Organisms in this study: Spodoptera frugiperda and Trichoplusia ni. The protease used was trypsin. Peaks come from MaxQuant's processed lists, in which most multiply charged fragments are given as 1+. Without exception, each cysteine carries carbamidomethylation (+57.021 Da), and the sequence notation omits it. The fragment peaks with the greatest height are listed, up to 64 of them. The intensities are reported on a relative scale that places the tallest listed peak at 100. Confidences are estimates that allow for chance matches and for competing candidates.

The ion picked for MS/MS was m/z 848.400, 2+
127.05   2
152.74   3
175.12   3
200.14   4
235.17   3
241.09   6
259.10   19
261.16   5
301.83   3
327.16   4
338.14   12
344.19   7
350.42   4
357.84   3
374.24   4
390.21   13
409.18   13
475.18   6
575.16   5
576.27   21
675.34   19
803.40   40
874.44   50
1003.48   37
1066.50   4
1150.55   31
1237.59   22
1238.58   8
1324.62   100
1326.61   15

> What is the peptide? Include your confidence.
#1 GSNISSFEAGAVGEGSAR - very high, 99%

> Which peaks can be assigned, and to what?
- 175.12: y1+ +R
- 390.21: y4+ +GSA
- 576.27: y6+ +GE
- 675.34: y7+ +V
- 803.40: y9+ +GA
- 874.44: y10+ +A
- 1003.48: y11+ +E
- 1150.55: y12+ +F
- 1237.59: y13+ +S
- 1324.62: y14+ +S
- 259.10: b3+ +GSN
- 127.05: b2-H2O+
- 241.09: b3-H2O+

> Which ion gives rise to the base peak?
mz=1324.62; ion=y14+; description=the last 14 residues (SSFEAGAVGEGSAR), charge 1+